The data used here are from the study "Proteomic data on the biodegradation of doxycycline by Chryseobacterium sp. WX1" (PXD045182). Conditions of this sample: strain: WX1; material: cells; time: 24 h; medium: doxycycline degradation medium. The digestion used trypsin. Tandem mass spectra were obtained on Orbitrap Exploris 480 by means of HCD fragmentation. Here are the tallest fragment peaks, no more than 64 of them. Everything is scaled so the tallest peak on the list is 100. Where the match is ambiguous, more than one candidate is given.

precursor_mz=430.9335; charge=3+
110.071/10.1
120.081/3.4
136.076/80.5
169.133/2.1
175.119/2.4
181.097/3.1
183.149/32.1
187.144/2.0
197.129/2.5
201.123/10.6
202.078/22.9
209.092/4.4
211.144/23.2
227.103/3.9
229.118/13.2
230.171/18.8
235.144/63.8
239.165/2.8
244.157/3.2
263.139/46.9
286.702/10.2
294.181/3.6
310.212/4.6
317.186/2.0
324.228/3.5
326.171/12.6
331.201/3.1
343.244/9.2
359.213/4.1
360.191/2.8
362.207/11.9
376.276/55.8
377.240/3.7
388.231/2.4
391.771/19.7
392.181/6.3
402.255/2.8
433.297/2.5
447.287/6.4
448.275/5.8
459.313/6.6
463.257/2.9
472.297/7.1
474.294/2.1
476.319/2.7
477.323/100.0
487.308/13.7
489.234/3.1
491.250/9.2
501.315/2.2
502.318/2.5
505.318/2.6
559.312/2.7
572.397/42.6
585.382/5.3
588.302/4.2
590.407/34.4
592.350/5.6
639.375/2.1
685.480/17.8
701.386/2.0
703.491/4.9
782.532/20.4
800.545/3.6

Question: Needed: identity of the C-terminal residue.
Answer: The residue is lysine (K).

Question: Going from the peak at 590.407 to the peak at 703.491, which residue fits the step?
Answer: The spacing of 113.084 matches leucine or isoleucine (L/I), whose residue mass is 113.084.

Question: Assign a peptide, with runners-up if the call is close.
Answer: VYVEPLLTK(tmt) [confident, 99%]

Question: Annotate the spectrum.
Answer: 136.076 [immonium Y]; 183.149 [int. PL-28]; 201.123 [int. VE-28]; 209.092 [int. EP-18]; 211.144 [int. PL]; 227.103 [int. EP]; 229.118 [int. VE]; 230.171 [tag ion]; 235.144 [a2]; 239.165 [y2^2]; 263.139 [b2]; 286.702 [y3-18^2]; 324.228 [int. PLL]; 326.171 [int. VEP]; 343.244 [y4-18^2]; 362.207 [b3]; 376.276 [y1]; 391.771 [y5-18^2]; 392.181 [int. YVE]; 459.313 [y2-18]; 463.257 [a4]; 477.323 [y2]; 489.234 [int. YVEP]; 491.250 [b4]; 572.397 [y3-18]; 588.302 [b5]; 590.407 [y3]; 685.480 [y4-18]; 701.386 [b6]; 703.491 [y4]; 782.532 [y5-18]; 800.545 [y5]

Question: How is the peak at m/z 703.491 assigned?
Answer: m/z 703.491 corresponds to y4, i.e. the last 4 residues (LLTK), charge 1+.

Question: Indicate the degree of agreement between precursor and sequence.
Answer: The m/z calculates to 430.9339, so the error is -0.9 ppm.

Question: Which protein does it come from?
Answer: Large ribosomal subunit protein bL17 (rplQ, A0A0N0ZUD8, Chryseobacterium indologenes), residues 46 to 54; number of other genes with the same peptide: 1.

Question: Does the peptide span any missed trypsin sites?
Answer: None present.